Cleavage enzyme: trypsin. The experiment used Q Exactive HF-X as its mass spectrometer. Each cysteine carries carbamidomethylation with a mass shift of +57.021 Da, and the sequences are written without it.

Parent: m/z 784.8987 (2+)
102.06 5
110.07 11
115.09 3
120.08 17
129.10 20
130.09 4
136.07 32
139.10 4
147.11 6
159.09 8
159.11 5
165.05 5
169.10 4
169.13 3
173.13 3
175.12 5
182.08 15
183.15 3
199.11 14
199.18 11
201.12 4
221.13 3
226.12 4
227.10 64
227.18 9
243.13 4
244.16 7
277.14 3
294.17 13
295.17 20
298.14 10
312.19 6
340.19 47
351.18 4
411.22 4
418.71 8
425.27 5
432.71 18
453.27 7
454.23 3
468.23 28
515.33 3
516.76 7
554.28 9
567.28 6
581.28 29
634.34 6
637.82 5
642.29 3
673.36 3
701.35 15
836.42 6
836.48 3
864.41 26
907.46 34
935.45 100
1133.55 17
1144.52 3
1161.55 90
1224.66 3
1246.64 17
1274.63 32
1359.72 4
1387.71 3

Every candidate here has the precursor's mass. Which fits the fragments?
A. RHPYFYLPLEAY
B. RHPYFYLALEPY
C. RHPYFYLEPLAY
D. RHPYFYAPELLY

Best fit: D

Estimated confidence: 0.99
Fragment assignments: immonium E 102.06; immonium H 110.07; immonium F 120.08; immonium Y 136.07; internal AP 169.10; y1 182.08; internal PE-CO 199.11; internal LL-CO 199.18; internal PE 227.10; internal LL 227.18; internal EL 243.13; b2-NH3 277.14; b2 294.17; y2 295.17; internal APE 298.14; internal PEL 340.19; internal APEL 411.22; b6^2 432.71; internal PELL 453.27; b7^2 468.23; b8^2 516.76; b4 554.28; b9^2 581.28; y5 634.34; b10^2 637.82; internal PYFYA 642.29; a5 673.36; b5 701.35; a6 836.42; b6 864.41; a7 907.46; b7 935.45; a9 1133.55; b9-NH3 1144.52; b9 1161.55; a10 1246.64; b10 1274.63; a11 1359.72; b11 1387.71